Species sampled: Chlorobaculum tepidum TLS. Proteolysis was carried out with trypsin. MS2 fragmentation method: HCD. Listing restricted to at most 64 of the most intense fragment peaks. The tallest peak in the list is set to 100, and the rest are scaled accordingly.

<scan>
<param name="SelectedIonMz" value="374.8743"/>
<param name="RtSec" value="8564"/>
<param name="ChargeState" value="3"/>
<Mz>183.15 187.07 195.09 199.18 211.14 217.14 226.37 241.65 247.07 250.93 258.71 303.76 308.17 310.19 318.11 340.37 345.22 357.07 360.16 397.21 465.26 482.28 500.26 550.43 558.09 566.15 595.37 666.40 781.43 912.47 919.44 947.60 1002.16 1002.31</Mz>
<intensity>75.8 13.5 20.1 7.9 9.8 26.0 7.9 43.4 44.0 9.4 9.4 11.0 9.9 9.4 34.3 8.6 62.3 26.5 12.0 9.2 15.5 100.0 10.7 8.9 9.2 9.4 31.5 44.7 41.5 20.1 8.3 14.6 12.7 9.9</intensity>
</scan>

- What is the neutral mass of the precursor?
  Mass (neutral) 1121.601 Da, computed as (m/z − 1.00728) × 3.

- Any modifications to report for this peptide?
  Nope.

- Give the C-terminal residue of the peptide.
  Arginine, symbol R.

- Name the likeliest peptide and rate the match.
  PIMDAIHGLR (confidence 0.99)

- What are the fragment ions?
  183.15: a2+
187.07: int. DA
195.09: int. HG
211.14: b2+
241.65: y4++
247.07: int. MD
318.11: int. MDA
345.22: y3+
360.16: int. IMD
465.26: y4-NH3+
482.28: y4+
595.37: y5+
666.40: y6+
781.43: y7+
912.47: y8+

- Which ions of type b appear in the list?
  b2.